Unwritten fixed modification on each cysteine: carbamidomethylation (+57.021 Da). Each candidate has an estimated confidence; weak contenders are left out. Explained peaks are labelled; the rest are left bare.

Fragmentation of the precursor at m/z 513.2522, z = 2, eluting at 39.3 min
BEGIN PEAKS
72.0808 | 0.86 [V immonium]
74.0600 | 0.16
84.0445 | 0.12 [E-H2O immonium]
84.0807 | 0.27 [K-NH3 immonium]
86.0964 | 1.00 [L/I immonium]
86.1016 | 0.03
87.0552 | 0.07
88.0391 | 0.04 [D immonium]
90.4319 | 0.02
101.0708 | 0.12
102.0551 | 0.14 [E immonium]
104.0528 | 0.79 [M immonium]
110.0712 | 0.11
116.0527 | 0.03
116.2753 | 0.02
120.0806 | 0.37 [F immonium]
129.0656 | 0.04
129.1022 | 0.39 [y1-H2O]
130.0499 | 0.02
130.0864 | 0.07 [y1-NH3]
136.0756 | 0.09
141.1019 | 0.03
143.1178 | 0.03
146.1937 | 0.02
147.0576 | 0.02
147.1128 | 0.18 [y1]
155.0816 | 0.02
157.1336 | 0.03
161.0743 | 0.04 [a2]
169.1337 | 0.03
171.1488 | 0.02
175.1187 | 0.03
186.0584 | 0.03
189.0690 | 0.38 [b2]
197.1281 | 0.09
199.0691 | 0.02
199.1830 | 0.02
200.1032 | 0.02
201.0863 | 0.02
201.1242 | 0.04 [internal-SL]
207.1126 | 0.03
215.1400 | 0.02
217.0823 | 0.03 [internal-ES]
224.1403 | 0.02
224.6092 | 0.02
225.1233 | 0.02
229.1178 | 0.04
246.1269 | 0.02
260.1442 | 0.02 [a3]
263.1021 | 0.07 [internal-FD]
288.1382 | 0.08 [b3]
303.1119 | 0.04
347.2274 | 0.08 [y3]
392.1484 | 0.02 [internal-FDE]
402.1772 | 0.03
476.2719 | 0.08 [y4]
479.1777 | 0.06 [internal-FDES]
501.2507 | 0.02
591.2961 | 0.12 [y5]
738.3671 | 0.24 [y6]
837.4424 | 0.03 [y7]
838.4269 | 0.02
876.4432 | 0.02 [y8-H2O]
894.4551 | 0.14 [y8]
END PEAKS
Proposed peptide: MGVFDESLK (confidence 0.99)
Modified residues: none | Monoisotopic mass: 1024.4899 Da | Mass error: -0.1 ppm | Explained intensity: 80% | Observed mass: 1024.490 Da

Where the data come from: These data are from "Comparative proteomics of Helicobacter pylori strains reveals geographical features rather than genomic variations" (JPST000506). Enzyme used for proteolysis: trypsin.